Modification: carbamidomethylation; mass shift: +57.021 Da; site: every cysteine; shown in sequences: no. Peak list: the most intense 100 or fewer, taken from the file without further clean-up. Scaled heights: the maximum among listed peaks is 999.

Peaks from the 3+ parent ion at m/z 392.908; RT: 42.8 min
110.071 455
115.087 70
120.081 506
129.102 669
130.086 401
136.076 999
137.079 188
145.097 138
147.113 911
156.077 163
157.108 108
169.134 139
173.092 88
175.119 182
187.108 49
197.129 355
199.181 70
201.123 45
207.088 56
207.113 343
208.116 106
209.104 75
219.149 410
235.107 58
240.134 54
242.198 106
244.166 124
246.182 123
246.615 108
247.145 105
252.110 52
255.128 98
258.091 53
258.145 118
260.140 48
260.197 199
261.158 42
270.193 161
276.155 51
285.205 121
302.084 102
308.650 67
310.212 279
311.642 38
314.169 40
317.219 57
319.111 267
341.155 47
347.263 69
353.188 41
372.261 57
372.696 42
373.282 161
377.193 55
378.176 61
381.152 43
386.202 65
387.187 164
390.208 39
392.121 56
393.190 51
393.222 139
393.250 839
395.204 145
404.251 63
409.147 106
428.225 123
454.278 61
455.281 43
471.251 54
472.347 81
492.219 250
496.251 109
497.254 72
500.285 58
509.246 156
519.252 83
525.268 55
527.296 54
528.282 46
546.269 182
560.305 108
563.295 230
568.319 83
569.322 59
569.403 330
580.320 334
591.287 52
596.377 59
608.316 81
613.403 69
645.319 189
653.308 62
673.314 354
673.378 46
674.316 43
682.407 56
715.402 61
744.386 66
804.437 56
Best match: KEHNVPVIIK (very high, 99%)
Modified residues: none
Cleavages seen: 8 of 9
Observed mass: 1175.702 Da
Peak assignments: 110.071 (H immonium) | 129.102 (y1-H2O) | 130.086 (y1-NH3) | 147.113 (y1) | 240.134 (b2-H2O) | 246.615 (b4-NH3++) | 255.128 (b4++) | 258.145 (b2) | 260.197 (y2) | 285.205 (y5++) | 310.212 (internal-PVI) | 353.188 (b6++) | 373.282 (y3) | 377.193 (b3-H2O) | 378.176 (b3-NH3) | 381.152 (internal-EHN) | 395.204 (b3) | 472.347 (y4) | 492.219 (b4-NH3) | 509.246 (b4) | 569.403 (y5) | 580.320 (a5) | 591.287 (b5-NH3) | 608.316 (b5) | 804.437 (b7)

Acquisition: Enzyme used for proteolysis: trypsin. The mass spectrometer was Orbitrap Exploris 480.